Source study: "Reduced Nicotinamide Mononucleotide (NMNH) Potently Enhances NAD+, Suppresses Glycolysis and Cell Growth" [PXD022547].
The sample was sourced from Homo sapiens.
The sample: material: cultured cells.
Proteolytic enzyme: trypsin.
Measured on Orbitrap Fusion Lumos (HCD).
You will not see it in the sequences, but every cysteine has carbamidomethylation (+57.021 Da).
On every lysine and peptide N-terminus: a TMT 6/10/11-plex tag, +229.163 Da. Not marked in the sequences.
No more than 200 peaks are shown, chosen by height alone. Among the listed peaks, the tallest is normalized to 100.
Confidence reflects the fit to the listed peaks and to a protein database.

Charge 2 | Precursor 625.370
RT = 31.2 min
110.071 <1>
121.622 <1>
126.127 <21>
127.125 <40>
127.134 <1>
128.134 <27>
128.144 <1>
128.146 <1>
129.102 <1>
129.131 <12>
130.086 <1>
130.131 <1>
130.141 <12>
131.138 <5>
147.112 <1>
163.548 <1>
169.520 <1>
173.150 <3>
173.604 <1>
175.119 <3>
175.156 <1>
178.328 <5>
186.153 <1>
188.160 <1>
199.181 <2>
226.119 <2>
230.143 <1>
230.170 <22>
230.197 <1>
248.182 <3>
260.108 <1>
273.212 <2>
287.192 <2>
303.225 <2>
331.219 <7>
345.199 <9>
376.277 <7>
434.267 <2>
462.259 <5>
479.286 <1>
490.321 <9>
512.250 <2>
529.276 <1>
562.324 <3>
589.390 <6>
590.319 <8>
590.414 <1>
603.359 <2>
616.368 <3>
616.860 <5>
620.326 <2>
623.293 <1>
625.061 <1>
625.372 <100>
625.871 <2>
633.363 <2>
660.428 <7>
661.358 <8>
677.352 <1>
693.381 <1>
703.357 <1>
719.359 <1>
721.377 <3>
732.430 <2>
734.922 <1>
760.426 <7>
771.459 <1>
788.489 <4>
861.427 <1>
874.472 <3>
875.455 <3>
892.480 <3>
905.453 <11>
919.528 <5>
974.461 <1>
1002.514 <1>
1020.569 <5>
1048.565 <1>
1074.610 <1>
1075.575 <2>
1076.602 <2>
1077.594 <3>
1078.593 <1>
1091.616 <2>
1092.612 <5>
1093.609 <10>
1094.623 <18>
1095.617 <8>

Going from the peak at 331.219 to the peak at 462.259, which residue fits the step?
Observed 131.040, residue mass 131.040, matched to methionine (M).

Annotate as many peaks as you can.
[(126.127, "tag reporter"), (127.125, "tag reporter"), (127.134, "tag reporter"), (128.134, "tag reporter"), (129.131, "tag reporter"), (130.131, "tag reporter"), (130.141, "tag reporter"), (131.138, "tag reporter"), (230.170, "whole tag"), (303.225, "a1"), (331.219, "b1"), (376.277, "y1"), (434.267, "a2"), (462.259, "b2"), (490.321, "y2"), (562.324, "a3"), (589.390, "y3"), (590.319, "b3"), (616.368, "precursor-H2O++"), (616.860, "precursor-NH3++"), (625.372, "precursor++"), (625.871, "precursor++ isotope"), (633.363, "a4"), (660.428, "y4"), (661.358, "b4"), (732.430, "a5"), (760.426, "b5"), (771.459, "y5-NH3"), (788.489, "y5"), (874.472, "b6"), (919.528, "y6")]

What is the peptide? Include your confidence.
1. TMQAVNK (prob. 99%)

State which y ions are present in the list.
y1, y2, y3, y4, y5 and y6.

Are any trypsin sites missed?
No missed sites.

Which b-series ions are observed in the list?
b1, b2, b3, b4, b5 and b6.